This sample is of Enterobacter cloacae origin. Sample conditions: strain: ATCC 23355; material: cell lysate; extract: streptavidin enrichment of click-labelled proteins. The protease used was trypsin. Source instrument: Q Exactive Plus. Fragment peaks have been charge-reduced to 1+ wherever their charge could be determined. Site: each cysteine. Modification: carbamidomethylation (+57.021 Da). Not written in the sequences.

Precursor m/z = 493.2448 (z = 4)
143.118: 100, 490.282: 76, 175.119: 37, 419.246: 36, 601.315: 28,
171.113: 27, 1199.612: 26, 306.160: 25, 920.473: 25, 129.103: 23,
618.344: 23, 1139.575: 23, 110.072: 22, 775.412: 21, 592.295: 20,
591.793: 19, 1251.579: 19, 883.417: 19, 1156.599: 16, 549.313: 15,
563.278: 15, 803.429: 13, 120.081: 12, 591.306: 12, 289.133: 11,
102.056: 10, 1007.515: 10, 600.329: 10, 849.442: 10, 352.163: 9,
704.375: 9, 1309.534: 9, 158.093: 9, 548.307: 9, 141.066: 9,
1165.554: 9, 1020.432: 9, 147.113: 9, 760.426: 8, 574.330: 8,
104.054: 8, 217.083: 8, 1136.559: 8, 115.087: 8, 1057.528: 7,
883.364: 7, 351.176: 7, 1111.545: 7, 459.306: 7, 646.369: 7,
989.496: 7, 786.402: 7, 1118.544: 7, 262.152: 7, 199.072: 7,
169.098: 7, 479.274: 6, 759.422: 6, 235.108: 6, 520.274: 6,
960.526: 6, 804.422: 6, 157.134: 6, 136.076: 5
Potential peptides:
1. VNHKPAMAASEDTQALMR [99%]
Modified residues: none
Molecular formula: C81H136N26O27S2
Calculated monoisotopic mass: 1968.9510 Da
Precursor error: -0.4 ppm
Bond coverage: 12 of 17
Protein match: M20 family metallopeptidase (HWQ14_21415, A0A7H8UJM7)
Position in protein: 282-299
Identified fragments: {"102.056": "Imm-E", "104.054": "Imm-M", "110.072": "Imm-H", "158.093": "y1-NH3", "175.119": "y1", "289.133": "y2-NH3", "306.160": "y2", "351.176": "b3", "419.246": "y3", "479.274": "b4", "490.282": "y4", "601.315": "y5-NH3", "618.344": "y5", "849.442": "b8", "920.473": "b9", "989.496": "b10-H2O", "1007.515": "b10", "1118.544": "b11-H2O", "1136.559": "b11", "1251.579": "b12"}